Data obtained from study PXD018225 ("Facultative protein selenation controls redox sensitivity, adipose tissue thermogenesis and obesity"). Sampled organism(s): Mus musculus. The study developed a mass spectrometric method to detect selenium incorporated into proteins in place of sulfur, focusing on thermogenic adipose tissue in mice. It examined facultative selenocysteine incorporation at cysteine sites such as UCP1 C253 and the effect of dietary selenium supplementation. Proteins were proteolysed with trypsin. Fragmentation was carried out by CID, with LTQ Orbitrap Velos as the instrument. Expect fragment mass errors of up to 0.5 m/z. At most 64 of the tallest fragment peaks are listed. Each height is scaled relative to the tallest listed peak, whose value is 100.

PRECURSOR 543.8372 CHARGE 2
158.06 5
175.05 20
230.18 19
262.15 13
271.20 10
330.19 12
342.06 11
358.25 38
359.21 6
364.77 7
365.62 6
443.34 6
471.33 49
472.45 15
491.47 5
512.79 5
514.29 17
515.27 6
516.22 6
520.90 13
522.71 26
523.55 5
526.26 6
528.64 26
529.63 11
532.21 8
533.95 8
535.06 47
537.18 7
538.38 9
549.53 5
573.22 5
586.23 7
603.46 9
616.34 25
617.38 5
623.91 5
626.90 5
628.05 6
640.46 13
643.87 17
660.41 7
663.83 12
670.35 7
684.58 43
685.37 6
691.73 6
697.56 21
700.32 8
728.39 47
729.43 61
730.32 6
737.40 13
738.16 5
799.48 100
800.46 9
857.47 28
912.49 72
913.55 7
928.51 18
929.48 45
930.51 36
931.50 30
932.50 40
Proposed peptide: [TMT6plex]-QIAWALR (90%)
Modifications: a TMT 6/10/11-plex tag on the N-terminus
Monoisotopic mass: 1085.6549 Da
Precursor mass error: +4.6 ppm
Matched intensity: 48%
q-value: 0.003
Protein's organism: Mus musculus
Residues the ladder does not order: A3-W4
Peak identities: {"175.05": "y1", "359.21": "y3", "616.34": "y5", "729.43": "y6", "358.25": "b1", "471.33": "b2", "728.39": "b4", "799.48": "b5", "912.49": "b6", "158.06": "y1-NH3", "271.20": "y2-NH3", "330.19": "a1", "443.34": "a2", "514.29": "a3", "535.06": "parent-H2O^2+", "472.45": "b2 M+1", "617.38": "y5 M+1", "730.32": "y6 M+1", "800.46": "b5 M+1", "913.55": "b6 M+1"}